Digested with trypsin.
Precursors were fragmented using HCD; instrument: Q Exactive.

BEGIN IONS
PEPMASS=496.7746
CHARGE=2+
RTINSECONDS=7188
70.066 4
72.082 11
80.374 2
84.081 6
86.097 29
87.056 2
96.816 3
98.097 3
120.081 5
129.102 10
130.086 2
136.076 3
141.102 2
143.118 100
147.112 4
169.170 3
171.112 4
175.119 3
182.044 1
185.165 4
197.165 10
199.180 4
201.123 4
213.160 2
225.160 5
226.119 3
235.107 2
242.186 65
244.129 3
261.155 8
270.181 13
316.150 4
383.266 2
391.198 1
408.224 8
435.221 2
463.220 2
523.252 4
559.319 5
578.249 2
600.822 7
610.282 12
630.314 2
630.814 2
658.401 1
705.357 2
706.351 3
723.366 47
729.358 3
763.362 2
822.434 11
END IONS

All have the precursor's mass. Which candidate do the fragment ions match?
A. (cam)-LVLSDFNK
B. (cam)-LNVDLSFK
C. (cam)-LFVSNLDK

A - (cam)-LVLSDFNK.

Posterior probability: 85%
Peak identities: 143.118 a1; 242.186 a2; 723.366 y6; 86.097 L/I immonium; 270.181 b2; 610.282 y5; 822.434 y7; 72.082 V immonium; 129.102 y1-H2O; 261.155 y2; 408.224 y3; 84.081 K-NH3 immonium; 120.081 F immonium; 185.165 int VL-CO; 147.112 y1; 523.252 y4; 171.112 b1; 201.123 int LS; 316.150 int LSD; 244.129 y2-NH3; 130.086 y1-NH3; 213.160 int VL; 87.056 N immonium; 705.357 y6-H2O; 383.266 b3; 463.220 int LSDF; 391.198 y3-NH3